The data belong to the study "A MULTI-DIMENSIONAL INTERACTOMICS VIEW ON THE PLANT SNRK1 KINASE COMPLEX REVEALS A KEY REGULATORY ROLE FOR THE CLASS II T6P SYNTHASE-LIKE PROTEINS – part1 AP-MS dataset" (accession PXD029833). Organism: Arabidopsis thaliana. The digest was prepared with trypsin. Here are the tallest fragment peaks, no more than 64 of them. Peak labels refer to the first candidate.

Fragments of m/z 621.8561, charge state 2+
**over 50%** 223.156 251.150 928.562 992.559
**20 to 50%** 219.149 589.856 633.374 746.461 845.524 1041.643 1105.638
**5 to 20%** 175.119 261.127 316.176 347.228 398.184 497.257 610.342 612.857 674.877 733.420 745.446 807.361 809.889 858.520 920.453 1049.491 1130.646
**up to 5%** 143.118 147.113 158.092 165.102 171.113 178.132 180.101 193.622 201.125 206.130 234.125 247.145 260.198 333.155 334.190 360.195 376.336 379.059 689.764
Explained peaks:
| m/z | ion |
|---|---|
| 175.119 | y1 |
| 633.374 | y5 |
| 746.461 | y6 |
| 845.524 | y7 |
| 992.559 | y8 |
| 1105.638 | y9 |
| 251.150 | b2 |
| 398.184 | b3 |
| 497.257 | b4 |
| 610.342 | b5 |
| 158.092 | y1-NH3 |
| 928.562 | y8-CH4SO |
| 1041.643 | y9-CH4SO |
| 334.190 | b3-CH4SO |
| 223.156 | a2 |
| 589.856 | parent-CH4SO++ |
| 612.857 | parent-H2O++ |
| 261.127 | int LM(+15.99) |
| 360.195 | int LM(+15.99)V |
Suggested sequence: HLM(+15.99)VLPTFLR
Confidence in the match: 0.99
PTMs: oxidation on M3
Calculated monoisotopic mass: 1241.6954 Da
Backbone bonds with an ion: 6 of 9
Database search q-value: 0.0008
Observed mass: 1241.698 Da